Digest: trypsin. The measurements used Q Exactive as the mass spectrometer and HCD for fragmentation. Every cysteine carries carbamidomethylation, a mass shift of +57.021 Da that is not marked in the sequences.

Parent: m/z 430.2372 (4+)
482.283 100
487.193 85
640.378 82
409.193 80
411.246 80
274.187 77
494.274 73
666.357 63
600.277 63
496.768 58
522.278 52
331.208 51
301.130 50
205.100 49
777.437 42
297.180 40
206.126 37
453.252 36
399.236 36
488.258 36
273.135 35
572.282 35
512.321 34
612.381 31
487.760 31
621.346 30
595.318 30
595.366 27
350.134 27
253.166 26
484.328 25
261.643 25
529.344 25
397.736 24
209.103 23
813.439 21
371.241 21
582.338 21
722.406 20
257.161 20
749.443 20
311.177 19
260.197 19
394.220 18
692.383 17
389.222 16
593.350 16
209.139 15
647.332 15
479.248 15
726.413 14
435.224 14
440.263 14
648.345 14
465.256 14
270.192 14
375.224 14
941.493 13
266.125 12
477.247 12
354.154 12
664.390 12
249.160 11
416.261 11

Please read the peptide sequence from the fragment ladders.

Precursor at m/z 430.2372 and 4+, hence neutral mass 1716.920 Da.

The y ions, taken from the C-terminus, build up from water plus a proton (19.018):
y2 274.187: +255.169 = perhaps R + V (order unknown)
y3 411.246: +137.059 = H
y4 482.283: +71.037 = A
y5 595.366: +113.083 = L/I
y6 726.413: +131.047 = M
y7 813.439: +87.026 = S
y8 941.493: +128.054 = Q
Subtract the last y ion from the whole peptide (MH+): 776.43 = an unread stretch

b series, N-terminal end first, starting from the mass of a proton (1.007):
b2 270.192: +269.185 = perhaps L/I + R (order unknown)
b3 399.236: +129.044 = E
b4 512.321: +113.085 = L/I
b5 640.378: +128.057 = Q
b6 777.437: +137.059 = H

Sequence with mass gaps: <gap 269.185>ELQHQSMLAH<gap 255.169>. Mass does not tell L from I, so L stands for either.

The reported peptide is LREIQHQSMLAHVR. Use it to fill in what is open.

269.185 Da is LR, whose residues add up to 269.185.
255.169 Da is VR, whose residues add up to 255.170.
Whole peptide: calculated 1716.921 Da, measured 1716.920.

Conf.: 0.99
Peak assignments: 206.13 -> y3^2; 209.10 -> internal AH; 253.17 -> b2-NH3; 257.16 -> y2-NH3; 266.13 -> internal QH; 270.19 -> b2; 274.19 -> y2; 371.24 -> a3; 389.22 -> b6^2; 394.22 -> y3-NH3; 399.24 -> b3; 411.25 -> y3; 453.25 -> b7^2; 465.26 -> y4-NH3; 482.28 -> y4; 484.33 -> a4; 487.76 -> b8-H2O^2; 488.26 -> b8-NH3^2; 496.77 -> b8^2; 512.32 -> b4; 595.37 -> y5; 612.38 -> a5; 640.38 -> b5; 726.41 -> y6; 749.44 -> a6; 777.44 -> b6; 813.44 -> y7; 941.49 -> y8